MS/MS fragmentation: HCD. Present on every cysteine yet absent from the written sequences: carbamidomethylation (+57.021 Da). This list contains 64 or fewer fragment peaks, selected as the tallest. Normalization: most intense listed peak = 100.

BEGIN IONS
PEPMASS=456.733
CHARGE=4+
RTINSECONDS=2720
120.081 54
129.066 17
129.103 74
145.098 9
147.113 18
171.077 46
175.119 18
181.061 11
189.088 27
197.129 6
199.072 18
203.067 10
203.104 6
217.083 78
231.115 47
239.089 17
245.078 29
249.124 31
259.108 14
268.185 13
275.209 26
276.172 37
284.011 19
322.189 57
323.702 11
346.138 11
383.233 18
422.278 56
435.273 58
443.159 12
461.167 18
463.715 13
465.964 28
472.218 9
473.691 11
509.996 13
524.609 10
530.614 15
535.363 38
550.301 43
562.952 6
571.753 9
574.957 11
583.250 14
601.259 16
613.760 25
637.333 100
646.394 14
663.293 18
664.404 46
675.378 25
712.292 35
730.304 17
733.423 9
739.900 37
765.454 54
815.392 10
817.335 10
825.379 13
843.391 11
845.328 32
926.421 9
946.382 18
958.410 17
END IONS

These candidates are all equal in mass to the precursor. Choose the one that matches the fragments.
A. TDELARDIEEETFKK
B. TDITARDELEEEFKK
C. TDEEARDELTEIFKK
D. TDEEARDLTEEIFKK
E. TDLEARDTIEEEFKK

TDEEARDELTEIFKK, choice C.

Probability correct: 0.99
Peak labels: 120.081 [imm. F], 129.103 [y1-H2O], 147.113 [y1], 189.088 [a2], 199.072 [b2-H2O], 217.083 [b2], 268.185 [y4^2], 275.209 [y2], 323.702 [y5-H2O^2], 383.233 [y6^2], 422.278 [y3], 472.218 [internal EARD], 473.691 [b8^2], 535.363 [y4], 571.753 [b10-H2O^2], 574.957 [y14^3], 646.394 [y5-H2O], 664.404 [y5], 675.378 [y11^2], 739.900 [y12^2], 765.454 [y6], 817.335 [b7], 946.382 [b8]